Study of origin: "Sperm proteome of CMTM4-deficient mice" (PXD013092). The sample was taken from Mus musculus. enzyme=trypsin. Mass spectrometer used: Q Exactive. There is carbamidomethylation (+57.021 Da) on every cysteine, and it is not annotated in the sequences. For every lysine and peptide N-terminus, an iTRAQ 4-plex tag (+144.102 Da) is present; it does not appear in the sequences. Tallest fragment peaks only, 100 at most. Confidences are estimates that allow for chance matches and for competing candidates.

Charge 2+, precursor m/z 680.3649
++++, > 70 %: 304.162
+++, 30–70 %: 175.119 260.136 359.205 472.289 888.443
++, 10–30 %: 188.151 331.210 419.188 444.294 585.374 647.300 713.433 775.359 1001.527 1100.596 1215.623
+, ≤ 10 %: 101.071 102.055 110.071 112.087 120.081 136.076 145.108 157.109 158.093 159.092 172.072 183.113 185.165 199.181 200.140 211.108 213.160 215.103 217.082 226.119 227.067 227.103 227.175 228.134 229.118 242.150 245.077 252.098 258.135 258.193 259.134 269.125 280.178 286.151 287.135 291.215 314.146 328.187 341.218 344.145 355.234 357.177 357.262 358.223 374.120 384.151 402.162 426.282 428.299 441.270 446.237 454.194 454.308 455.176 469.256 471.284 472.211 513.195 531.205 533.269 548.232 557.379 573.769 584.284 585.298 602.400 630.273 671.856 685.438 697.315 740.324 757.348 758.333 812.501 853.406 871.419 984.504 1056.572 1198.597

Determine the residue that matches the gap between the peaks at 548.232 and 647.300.
Measured gap 99.068 versus residue mass 99.068: a match to valine (V).

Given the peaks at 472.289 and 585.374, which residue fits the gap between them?
The distance between the peaks is 113.085, which fits the residue mass of leucine or isoleucine (L/I), 113.084.

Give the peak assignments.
{"304.162": "y2", "260.136": "b1", "472.289": "b3", "359.205": "b2", "888.443": "y7", "175.119": "y1", "1001.527": "y8", "775.359": "y6", "1100.596": "y9", "585.374": "b4", "331.210": "a2", "444.294": "a3", "647.300": "y5", "713.433": "b5", "419.188": "y3", "758.333": "y6-NH3", "757.348": "y6-H2O", "242.150": "internal LQ", "287.135": "y2-NH3", "158.093": "y1-NH3", "548.232": "y4", "245.077": "internal ED", "355.234": "internal LLQ", "286.151": "y2-H2O", "402.162": "y3-NH3", "145.108": "cleaved tag", "557.379": "a4", "531.205": "y4-NH3", "812.501": "b6", "112.087": "imm. R-NH3", "213.160": "internal VL", "341.218": "internal LQV", "228.134": "internal QV", "630.273": "y5-NH3", "1056.572": "b8", "101.071": "imm. Q", "200.140": "internal QV-CO", "217.082": "internal ED-CO", "102.055": "imm. E", "227.067": "internal ED-H2O", "685.438": "a5", "227.175": "internal LL", "185.165": "internal VL-CO", "344.145": "internal VED", "199.181": "internal LL-CO", "871.419": "y7-NH3", "671.856": "precursor-NH3^2", "357.177": "internal QVE", "984.504": "y8-NH3", "157.109": "y1-H2O", "211.108": "internal VE-H2O", "374.120": "internal EDE", "229.118": "internal VE"}

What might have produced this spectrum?
DVLLQVEDER, probability 99%